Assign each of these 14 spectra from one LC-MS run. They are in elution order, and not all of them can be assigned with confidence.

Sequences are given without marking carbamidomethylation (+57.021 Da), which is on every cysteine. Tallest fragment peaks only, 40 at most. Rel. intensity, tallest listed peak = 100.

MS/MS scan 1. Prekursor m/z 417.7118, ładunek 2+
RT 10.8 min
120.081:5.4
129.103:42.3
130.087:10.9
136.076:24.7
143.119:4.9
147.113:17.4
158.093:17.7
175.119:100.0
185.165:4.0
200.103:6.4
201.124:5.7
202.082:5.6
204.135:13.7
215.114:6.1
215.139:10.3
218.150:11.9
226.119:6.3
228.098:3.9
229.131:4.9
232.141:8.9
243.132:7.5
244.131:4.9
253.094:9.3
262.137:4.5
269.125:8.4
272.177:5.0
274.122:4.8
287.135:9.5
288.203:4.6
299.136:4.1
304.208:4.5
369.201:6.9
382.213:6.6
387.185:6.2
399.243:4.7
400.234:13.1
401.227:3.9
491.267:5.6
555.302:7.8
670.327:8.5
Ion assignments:
ion	m/z
y1	147.113
y2	218.150
y5	491.267
b2	202.082
y1-H2O	129.103
y1-NH3	130.087
y2-NH3	201.124
Proposed peptide: SNAAMAAAK, probability 0.75

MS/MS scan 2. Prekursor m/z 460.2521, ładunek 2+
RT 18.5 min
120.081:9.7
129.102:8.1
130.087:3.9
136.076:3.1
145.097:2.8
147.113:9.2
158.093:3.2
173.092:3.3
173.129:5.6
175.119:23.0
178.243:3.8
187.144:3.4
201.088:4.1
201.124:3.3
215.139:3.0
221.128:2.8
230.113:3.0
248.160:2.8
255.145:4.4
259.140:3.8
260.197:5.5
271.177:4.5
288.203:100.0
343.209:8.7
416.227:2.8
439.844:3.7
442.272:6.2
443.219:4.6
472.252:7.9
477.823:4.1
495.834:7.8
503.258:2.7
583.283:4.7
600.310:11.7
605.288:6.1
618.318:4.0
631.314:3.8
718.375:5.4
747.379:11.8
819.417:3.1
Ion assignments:
ion	m/z
y1	175.119
y5	605.288
y6	718.375
y7	819.417
b2	201.124
y1-NH3	158.093
y4-NH3^2	230.113
a2	173.129
Proposed peptide: VTIEETAR via the M+1 peak, probability 0.90 or VTITEEAR via the M+1 peak, probability 0.05
More than one sequence is compatible with the scan.
Modifications: none
Calculated monoisotopic mass: 917.4818 Da
Backbone bonds with an ion: 4 of 7
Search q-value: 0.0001

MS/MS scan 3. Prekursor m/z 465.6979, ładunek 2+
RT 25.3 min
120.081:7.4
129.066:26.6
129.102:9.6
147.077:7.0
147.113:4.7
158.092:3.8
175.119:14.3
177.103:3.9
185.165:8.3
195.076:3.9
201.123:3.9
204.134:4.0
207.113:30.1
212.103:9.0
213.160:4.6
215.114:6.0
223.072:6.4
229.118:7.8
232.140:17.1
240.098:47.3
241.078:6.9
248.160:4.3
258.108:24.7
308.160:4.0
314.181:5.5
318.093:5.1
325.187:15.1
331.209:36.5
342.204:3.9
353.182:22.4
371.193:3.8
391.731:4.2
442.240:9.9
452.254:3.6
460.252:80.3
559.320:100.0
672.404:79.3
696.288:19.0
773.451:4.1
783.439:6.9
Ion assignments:
ion	m/z
y1	147.113
y2	248.160
y6	696.288
y1-H2O	129.102
a2	207.113
imm. F	120.081
Proposed peptide: SFSDDMTK, probability 0.55

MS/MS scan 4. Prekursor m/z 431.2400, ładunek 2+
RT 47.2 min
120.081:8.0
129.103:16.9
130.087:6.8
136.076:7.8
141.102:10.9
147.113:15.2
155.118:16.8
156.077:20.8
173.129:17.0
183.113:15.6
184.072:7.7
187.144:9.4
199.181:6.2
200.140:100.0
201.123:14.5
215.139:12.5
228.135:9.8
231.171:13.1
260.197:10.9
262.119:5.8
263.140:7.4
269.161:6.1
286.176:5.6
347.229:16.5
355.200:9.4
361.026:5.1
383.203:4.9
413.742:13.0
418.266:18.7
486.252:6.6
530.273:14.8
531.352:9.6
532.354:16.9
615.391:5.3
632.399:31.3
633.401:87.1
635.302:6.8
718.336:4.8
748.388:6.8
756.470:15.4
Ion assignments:
ion	m/z
y1	147.113
y2	260.197
y5	635.302
y6	748.388
y1-H2O	129.103
y1-NH3	130.087
y4-H2O	486.252
a2	199.181
Proposed peptide: LLMDEIK, probability 0.80

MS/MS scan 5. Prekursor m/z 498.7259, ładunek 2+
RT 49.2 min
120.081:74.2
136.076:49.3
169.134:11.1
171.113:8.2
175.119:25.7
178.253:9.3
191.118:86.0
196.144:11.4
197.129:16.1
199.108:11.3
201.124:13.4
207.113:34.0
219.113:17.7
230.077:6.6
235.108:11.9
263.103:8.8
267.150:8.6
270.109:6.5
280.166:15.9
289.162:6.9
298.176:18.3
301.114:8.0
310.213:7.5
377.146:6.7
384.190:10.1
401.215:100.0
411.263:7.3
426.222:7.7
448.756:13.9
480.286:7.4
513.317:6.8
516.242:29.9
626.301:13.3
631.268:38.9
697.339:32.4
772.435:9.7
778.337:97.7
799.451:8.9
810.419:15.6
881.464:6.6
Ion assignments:
ion	m/z
y1	175.119
y3	401.215
y4	516.242
y5	631.268
y6	778.337
b2	219.113
y3-NH3	384.190
a2	191.118
internal-FD-CO	235.108
internal-FD	263.103
imm. F	120.081
Proposed peptide: AFFDDPER, probability 0.99
Modifications: none
Calculated monoisotopic mass: 995.4349 Da
Backbone bonds with an ion: 5 of 7
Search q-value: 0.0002

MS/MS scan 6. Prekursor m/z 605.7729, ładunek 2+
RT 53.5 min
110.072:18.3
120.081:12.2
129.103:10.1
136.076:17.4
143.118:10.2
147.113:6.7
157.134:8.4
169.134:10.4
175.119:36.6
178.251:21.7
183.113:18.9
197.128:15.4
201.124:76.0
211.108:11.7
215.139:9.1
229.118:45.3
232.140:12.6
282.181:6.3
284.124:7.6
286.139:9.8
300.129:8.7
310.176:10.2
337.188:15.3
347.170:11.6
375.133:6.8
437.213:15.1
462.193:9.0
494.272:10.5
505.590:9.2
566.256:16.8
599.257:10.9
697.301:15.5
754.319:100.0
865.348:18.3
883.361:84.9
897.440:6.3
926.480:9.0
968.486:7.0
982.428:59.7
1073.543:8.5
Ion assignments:
ion	m/z
y1	175.119
y3	437.213
y4	566.256
y5	697.301
y6	754.319
y7	883.361
y8	982.428
b2	229.118
y7-H2O	865.348
b2-H2O	211.108
b3-H2O	310.176
a2	201.124
internal-VEG	286.139
imm. F	120.081
Proposed peptide: EVVEGMEFDR, probability 0.99
Modifications: none
Calculated monoisotopic mass: 1209.5336 Da
Backbone bonds with an ion: 7 of 9
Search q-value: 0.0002

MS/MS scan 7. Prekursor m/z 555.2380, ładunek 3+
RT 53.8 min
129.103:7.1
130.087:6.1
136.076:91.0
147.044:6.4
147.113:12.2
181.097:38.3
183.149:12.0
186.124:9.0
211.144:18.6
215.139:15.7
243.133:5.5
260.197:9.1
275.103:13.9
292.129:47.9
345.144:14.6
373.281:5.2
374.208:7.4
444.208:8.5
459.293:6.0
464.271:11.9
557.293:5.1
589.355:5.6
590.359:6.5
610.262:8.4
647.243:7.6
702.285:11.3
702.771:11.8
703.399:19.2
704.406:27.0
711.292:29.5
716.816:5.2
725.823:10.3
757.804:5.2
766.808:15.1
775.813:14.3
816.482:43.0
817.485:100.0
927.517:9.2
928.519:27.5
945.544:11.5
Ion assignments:
ion	m/z
y1	147.113
y2	260.197
y4	459.293
y10^2	610.262
y12^2	711.292
y13^2	775.813
b2	243.133
y1-H2O	129.103
y1-NH3	130.087
y12-H2O^2	702.285
y13-H2O^2	766.808
a2	215.139
imm. Y	136.076
Proposed peptide: LESDYSEEDVAQLK, carrying a calcium ion in place of two protons (+37.947 Da) at an undetermined site, probability 0.40

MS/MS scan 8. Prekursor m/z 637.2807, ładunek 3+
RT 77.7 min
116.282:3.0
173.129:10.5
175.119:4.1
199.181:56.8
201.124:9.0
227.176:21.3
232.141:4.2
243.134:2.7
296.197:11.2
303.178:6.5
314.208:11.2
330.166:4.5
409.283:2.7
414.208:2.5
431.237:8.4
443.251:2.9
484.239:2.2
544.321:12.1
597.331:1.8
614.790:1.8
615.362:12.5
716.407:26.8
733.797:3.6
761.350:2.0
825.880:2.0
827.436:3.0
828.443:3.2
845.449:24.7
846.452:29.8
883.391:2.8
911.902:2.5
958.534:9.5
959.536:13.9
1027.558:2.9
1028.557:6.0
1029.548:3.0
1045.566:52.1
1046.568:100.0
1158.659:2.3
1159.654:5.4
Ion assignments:
ion	m/z
y14^2	761.350
y15^2	825.880
y16^2	883.391
y17^2	911.902
Proposed peptide: SGDEAALQAIGWNDAPEK and a calcium ion in place of two protons (+37.947 Da), position not fixed by the fragments, probability 0.40

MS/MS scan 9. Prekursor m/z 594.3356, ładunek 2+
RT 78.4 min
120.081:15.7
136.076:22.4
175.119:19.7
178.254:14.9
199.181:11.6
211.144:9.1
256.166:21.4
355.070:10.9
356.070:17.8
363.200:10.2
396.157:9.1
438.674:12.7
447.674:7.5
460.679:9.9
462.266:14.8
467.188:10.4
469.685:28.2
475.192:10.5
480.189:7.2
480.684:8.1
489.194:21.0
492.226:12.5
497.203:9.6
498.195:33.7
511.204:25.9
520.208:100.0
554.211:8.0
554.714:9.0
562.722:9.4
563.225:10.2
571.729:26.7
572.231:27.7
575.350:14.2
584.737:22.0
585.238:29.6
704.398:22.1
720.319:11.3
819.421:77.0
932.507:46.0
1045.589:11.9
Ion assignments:
ion	m/z
y1	175.119
y3	363.200
y4	462.266
y5	575.350
y6	704.398
y7	819.421
y8	932.507
y9	1045.589
b3	256.166
Proposed peptide: AALLDELVTSR, probability 0.99
Modifications: none
Calculated monoisotopic mass: 1186.6558 Da
Backbone bonds with an ion: 8 of 10
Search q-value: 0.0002

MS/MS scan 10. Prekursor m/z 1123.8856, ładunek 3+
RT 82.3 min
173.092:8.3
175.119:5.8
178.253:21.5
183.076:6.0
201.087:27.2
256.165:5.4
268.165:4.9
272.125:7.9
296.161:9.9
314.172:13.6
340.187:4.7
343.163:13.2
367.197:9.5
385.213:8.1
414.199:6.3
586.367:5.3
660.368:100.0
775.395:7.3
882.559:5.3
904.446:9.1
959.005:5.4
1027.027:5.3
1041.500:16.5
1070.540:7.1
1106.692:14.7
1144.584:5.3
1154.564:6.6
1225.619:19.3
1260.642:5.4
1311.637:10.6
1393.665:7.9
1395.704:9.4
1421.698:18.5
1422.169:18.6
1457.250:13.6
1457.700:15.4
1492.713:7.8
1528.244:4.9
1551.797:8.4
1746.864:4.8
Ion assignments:
ion	m/z
y1	175.119
y6	660.368
y7	775.395
y8	904.446
y9	1041.500
y10	1154.564
y11	1225.619
y13	1395.704
y15	1551.797
y20^2	1027.027
y21^2	1070.540
y25^2	1311.637
y27^2	1421.698
y29^2	1492.713
y30^2	1528.244
b2	201.087
b3	314.172
b4	385.213
b2-H2O	183.076
b3-H2O	296.161
b4-H2O	367.197
a2	173.092
internal-AIA	256.165
Proposed peptide: EAIAAAGYGDYFSHGLGHGVGLAIHEDPTLSSR via the M+1 peak, probability 0.99
Modifications: none
Calculated monoisotopic mass: 3367.6222 Da
Backbone bonds with an ion: 16 of 32
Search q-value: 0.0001

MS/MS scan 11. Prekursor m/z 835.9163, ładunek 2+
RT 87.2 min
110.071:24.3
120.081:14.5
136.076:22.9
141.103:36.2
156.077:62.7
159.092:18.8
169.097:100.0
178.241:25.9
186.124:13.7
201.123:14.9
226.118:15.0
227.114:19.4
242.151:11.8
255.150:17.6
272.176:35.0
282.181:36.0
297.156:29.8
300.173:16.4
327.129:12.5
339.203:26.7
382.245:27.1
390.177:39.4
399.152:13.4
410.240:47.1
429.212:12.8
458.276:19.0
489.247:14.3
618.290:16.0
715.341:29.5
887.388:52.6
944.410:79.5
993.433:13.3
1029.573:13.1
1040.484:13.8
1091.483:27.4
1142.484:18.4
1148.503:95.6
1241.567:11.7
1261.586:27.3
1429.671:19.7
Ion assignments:
ion	m/z
y1	156.077
y2	227.114
y3	390.177
y4	489.247
y5	618.290
y8	887.388
y9	944.410
y10	1091.483
y11	1148.503
y12	1261.586
y14	1429.671
y14^2	715.341
b3	242.151
b4	339.203
b5	410.240
a5	382.245
internal-PA-CO	141.103
internal-PA	169.097
internal-IPA	282.181
internal-GPGD	327.129
internal-PGDE	399.152
imm. H	110.071
imm. F	120.081
imm. Y	136.076
Proposed peptide: AGIPAIGFGPGDEVYAH, probability 0.99
Modifications: none
Calculated monoisotopic mass: 1669.8100 Da
Backbone bonds with an ion: 12 of 16
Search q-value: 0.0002

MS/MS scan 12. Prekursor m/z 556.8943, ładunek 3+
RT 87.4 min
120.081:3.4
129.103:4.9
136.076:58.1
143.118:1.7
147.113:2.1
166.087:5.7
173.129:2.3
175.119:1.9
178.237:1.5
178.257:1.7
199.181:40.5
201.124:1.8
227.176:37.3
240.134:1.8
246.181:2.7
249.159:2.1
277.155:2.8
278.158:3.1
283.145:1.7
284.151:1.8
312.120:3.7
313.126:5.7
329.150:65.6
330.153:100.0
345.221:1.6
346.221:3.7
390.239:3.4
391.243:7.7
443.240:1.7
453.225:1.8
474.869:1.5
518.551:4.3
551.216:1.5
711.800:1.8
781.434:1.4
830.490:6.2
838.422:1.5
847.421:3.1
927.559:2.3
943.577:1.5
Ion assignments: no assignments
Proposed peptide: unassigned

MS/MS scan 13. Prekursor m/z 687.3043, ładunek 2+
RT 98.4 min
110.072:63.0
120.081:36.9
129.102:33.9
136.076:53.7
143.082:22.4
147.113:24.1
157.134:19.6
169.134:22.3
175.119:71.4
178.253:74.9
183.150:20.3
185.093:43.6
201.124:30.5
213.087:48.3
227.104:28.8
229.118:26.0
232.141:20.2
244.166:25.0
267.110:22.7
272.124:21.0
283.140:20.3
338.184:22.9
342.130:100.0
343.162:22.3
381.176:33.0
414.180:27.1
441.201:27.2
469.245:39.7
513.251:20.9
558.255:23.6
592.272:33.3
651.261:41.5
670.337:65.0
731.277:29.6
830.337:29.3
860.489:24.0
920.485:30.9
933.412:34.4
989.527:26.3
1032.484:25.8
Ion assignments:
ion	m/z
y4	469.245
y8	933.412
y9	1032.484
b2	213.087
b3	342.130
b4	441.201
a2	185.093
imm. H	110.072
imm. F	120.081
Proposed peptide: DPEVDAFMHEAL, probability 0.60

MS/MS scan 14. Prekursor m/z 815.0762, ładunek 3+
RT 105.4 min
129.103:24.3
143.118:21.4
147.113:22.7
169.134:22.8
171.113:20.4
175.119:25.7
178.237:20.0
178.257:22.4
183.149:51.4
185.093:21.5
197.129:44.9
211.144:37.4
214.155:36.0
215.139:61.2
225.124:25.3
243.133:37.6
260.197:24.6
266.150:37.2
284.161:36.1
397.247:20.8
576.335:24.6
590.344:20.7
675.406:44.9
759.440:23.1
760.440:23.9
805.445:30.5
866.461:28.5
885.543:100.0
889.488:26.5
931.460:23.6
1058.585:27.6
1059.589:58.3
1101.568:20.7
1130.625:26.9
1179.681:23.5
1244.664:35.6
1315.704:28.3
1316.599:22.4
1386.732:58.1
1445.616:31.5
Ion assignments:
ion	m/z
y1	147.113
y2	260.197
y6	576.335
y7	675.406
y9	885.543
b2	243.133
b12	1445.616
y1-H2O	129.103
b2-H2O	225.124
a2	215.139
Proposed peptide: ELLTEYEFPGDEIPIVTGSALK with a sodium ion in place of a proton (+21.982 Da); the site is not settled, probability 0.40

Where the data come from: The origin of the sample is Moorella thermoacetica ATCC 39073. Experimental condition: strain: ATCC 39073. For digestion, trypsin was used. Instrument used: Orbitrap Fusion Lumos. Fragmentation used: HCD.